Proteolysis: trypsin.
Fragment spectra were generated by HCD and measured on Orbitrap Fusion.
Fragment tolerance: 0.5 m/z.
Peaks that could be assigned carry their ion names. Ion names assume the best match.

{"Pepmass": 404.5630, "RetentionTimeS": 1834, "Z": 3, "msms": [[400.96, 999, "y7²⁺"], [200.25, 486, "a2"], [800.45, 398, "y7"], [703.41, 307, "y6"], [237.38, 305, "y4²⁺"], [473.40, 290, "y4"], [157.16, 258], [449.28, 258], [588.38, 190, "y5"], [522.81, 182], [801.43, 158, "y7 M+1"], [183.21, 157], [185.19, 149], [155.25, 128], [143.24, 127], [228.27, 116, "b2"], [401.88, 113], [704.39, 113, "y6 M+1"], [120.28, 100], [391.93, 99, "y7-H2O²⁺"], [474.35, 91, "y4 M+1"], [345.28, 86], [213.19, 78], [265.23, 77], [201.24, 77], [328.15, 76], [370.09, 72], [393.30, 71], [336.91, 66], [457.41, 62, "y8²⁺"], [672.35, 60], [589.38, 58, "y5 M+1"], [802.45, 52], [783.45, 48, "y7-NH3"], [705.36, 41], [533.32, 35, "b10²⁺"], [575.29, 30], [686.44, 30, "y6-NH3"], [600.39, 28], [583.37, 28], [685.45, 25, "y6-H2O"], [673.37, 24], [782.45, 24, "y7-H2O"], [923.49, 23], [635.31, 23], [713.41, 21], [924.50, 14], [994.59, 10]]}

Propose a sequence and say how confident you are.
  NLALPDDIRGK (99%)

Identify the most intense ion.
m/z 400.96 is assigned as y7²⁺, that is, the last 7 residues (PDDIRGK), charge 2+.